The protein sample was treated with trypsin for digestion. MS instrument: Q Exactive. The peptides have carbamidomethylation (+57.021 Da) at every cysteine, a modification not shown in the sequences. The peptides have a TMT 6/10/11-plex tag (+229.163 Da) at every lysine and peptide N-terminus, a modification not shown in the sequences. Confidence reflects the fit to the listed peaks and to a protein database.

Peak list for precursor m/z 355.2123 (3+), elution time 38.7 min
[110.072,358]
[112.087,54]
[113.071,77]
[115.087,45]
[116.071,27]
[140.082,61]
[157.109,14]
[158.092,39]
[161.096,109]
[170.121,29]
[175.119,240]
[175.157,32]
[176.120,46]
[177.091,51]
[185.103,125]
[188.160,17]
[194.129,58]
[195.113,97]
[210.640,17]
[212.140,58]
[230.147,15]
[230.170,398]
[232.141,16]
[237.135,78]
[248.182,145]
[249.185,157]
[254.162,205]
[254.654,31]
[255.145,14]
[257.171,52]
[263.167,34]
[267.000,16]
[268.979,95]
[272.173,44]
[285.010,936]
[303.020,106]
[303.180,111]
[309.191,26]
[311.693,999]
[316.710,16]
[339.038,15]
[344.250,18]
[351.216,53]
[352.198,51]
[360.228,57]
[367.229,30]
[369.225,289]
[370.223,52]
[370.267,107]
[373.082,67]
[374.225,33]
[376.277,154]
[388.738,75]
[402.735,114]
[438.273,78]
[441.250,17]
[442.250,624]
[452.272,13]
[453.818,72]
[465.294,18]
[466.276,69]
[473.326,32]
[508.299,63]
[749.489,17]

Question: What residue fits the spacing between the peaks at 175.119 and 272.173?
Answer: The observed gap, 97.054, agrees with the residue mass of proline (P), 97.053.

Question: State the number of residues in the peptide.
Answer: Number of residues: 7.

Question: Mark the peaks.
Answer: y1 +R = 175.12; y2 +P = 272.17; y3 +P = 369.23; y4(2+) +R = 263.17; y5(2+) +P = 311.69; b2 +PD = 442.25; y1-18 = 157.11; y1-17 = 158.09; y2-18 = 254.16; y2-17 = 255.15; y3-18 = 351.22; y3-17 = 352.20; y4-17 = 508.30; y4-17(2+) = 254.65; y5-17(2+) = 303.18; imm R-17 = 112.09; intact tag = 230.17

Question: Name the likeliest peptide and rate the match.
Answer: PDPRPPR
Confidence: strong
Competing matches: none

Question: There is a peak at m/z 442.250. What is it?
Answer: m/z 442.250 is identified as b2, representing the first 2 residues (PD), charge 1+.